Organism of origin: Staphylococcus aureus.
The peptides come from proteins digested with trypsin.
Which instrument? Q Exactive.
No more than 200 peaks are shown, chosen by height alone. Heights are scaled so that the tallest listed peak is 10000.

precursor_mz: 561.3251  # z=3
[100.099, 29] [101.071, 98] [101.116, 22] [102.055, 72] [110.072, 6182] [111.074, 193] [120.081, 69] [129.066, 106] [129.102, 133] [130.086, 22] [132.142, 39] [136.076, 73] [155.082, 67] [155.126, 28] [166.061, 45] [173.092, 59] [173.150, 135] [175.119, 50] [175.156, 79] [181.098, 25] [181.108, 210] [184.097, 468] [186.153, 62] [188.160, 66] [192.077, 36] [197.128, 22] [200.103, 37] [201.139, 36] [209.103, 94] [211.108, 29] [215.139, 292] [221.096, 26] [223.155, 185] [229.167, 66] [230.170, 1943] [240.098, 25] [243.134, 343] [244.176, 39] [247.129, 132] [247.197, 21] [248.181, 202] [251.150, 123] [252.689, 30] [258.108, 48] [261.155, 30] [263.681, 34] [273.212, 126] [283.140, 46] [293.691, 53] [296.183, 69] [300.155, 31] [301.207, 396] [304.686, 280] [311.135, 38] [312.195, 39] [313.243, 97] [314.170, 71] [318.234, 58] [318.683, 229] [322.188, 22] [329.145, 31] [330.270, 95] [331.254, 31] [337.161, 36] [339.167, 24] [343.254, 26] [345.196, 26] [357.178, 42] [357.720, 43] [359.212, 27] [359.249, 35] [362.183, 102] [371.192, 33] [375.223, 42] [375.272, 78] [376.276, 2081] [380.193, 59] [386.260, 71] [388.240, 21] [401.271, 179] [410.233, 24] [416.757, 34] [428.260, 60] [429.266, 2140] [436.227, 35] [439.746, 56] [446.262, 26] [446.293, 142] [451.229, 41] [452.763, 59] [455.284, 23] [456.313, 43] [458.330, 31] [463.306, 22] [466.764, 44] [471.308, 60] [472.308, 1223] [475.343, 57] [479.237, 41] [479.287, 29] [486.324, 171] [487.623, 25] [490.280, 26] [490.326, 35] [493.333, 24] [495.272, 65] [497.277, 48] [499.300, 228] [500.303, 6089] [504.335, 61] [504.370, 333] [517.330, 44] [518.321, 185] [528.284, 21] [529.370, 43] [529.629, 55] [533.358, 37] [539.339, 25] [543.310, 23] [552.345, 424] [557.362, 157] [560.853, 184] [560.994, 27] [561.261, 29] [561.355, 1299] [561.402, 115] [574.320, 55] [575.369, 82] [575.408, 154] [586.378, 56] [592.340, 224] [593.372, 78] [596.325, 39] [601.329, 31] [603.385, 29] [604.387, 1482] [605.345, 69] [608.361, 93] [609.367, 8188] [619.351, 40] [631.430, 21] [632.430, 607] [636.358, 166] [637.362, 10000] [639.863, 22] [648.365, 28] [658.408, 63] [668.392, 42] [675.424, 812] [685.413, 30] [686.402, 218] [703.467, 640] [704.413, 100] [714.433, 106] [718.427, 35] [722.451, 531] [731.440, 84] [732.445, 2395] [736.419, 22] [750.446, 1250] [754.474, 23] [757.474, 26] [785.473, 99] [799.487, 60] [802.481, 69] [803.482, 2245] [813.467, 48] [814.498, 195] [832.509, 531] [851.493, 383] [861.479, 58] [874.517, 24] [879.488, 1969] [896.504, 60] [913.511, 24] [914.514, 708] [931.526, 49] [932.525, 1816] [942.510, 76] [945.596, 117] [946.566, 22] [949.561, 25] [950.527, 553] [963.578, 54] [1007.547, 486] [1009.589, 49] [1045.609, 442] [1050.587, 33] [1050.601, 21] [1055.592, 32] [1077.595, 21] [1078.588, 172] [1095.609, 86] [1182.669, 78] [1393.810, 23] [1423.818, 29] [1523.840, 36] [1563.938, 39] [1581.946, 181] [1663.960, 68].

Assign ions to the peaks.
376.276	y1+ +K(+229.16)
604.387	y2+ +K(+100.02)
675.424	y3+ +A
732.445	y4+ +G
803.482	y5+ +A
932.525	y6+ +E
466.764	y6++
1045.609	y7+ +I
1182.669	y8+ +H
301.207	b1+ +(+229.16)-A
429.266	b2+ +Q
500.303	b3+ +A
637.362	b4+ +H
750.446	b5+ +I
879.488	b6+ +E
950.527	b7+ +A
1007.547	b8+ +G
1078.588	b9+ +A
359.249	y1-NH3+
586.378	y2-H2O+
714.433	y4-H2O+
914.514	y6-H2O+
619.351	b4-H2O+
861.479	b6-H2O+
495.272	b8-H2O++
273.212	a1+
401.271	a2+
472.308	a3+
609.367	a4+
722.451	a5+
851.493	a6+
1050.587	a9+
129.066	internal AG
181.108	internal AH-CO
200.103	internal QA
209.103	internal AH
215.139	internal IE-CO
223.155	internal HI-CO
240.098	internal EAG-H2O
243.134	internal IE
251.150	internal HI
258.108	internal EAG
300.155	internal AK(+100.02)
314.170	internal IEA
322.188	internal AHI
329.145	internal EAGA
337.161	internal QAH
357.178	internal GAK(+100.02)
362.183	internal HIE-H2O
371.192	internal IEAG
380.193	internal HIE
451.229	internal AHIE
101.071	imm Q
102.055	imm E
110.072	imm H
230.170	tag ion
111.074	imm H 13C

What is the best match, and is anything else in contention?
1. (+229.16)-AQAHIEAGAK(+100.02)K(+229.16) (prob. 0.90)

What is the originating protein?
Glyceraldehyde-3-phosphate dehydrogenase (gapA, P0A038), residues 106 to 116 (not unique: other genes encoding it, 10).

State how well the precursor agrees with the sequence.
m/z (calc) = 561.3261; error = -1.8 ppm.

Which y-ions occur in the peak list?
y1, y2, y3, y4, y5, y6, y7 and y8.

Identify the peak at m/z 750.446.
m/z 750.446 is b5+: the first 5 residues (AQAHI), charge 1+.